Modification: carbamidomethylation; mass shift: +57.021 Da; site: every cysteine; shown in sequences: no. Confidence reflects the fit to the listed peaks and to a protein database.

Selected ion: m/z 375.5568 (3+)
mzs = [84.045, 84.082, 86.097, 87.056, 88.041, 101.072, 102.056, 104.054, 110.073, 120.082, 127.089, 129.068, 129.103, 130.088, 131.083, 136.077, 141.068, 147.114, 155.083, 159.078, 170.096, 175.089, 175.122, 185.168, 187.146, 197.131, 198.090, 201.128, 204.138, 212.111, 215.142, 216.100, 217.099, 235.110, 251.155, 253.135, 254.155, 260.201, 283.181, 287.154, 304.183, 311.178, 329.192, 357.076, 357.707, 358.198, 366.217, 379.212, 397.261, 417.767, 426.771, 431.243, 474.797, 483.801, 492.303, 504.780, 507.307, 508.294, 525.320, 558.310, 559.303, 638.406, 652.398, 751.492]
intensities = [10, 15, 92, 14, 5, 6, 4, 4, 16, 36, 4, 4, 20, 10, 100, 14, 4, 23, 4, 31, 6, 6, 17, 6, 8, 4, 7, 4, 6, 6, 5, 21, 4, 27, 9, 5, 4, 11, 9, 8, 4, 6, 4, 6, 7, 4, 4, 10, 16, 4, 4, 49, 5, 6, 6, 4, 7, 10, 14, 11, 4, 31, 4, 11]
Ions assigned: 131.083 is a2; 86.097 is immonium L/I; 159.078 is b2; 638.406 is y5; 147.114 is y1; 216.100 is b3; 129.103 is y1-H2O; 110.073 is immonium H; 397.261 is y3; 84.082 is immonium K-NH3; 525.320 is y4; 751.492 is y6; 260.201 is y2; 508.294 is y4-NH3; 379.212 is internal-IQH; 130.088 is y1-NH3; 84.045 is immonium Q-NH3; 251.155 is internal-HL; 187.146 is internal-TL-CO; 507.307 is y4-H2O; 198.090 is b3-H2O; 483.801 is y9^2; 101.072 is immonium Q; 215.142 is internal-TL; 417.767 is y7-H2O^2; 129.068 is internal-AG; 197.131 is internal-TL-H2O; 426.771 is y7^2; 141.068 is b2-H2O
Best hit: SAGGTLIQHLK, probability 99%
Monoisotopic mass: 1123.6350 Da | Precursor mass error: +12.1 ppm | Backbone bonds with an ion: 9 of 10 | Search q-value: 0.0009 | Taxon: Homo sapiens | Precursor neutral mass: 1123.649 Da | Termini: one end was not made by the enzyme | Order taken from the database: S1-A2

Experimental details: The sample was obtained from Homo sapiens. Sample details: strain: HK-2; material: cells. Peptides were generated by digestion with trypsin. The peptide ions were fragmented by HCD; the mass spectrometer was Q Exactive.